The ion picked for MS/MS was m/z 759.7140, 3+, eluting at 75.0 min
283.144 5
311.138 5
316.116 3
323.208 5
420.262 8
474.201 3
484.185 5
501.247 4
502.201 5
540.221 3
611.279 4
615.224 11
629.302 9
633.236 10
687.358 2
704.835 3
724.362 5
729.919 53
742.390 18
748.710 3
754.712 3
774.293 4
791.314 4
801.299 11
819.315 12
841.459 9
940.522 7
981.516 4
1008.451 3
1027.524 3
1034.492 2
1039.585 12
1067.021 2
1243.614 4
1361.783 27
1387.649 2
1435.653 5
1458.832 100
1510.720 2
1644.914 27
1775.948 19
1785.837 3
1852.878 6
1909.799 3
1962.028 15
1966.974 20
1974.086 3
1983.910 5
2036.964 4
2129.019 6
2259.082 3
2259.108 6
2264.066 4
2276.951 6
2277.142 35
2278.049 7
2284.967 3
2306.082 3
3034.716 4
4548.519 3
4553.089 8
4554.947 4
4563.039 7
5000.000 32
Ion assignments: y6 = 687.358; y10 = 1039.585; y13 = 1361.783; y14 = 1458.832; y14²⁺ = 729.919; y15 = 1644.914; y16 = 1775.948; y17 = 1962.028; y17²⁺ = 981.516; b3 = 316.116; b4 = 502.201; b5 = 633.236; b6 = 819.315; b4-H2O = 484.185; b5-H2O = 615.224; b6-H2O = 801.299; b10-NH3²⁺ = 611.279; a4 = 474.201; a6 = 791.314; p = 2277.142; int(PPK) = 323.208; int(PPPK) = 420.262
Peptide: EGEWMWPPPKPAAIENPLSK
Confidence: fairly high, 90%
Elemental formula: C106H157N25O29S | Matched intensity: 61% | Cleavages seen: 7 of 19 | Measured neutral mass: 2276.120 Da | Order not shown by the fragments: E1-E3, P8-K10, P11-I14, E15-K20

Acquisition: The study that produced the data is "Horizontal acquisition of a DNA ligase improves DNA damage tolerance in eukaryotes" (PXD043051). Sample origin: Adineta vaga. The sample: material: whole animal soluble protein extract. Proteins were subjected to digestion with trypsin. MS instrument: timsTOF Pro.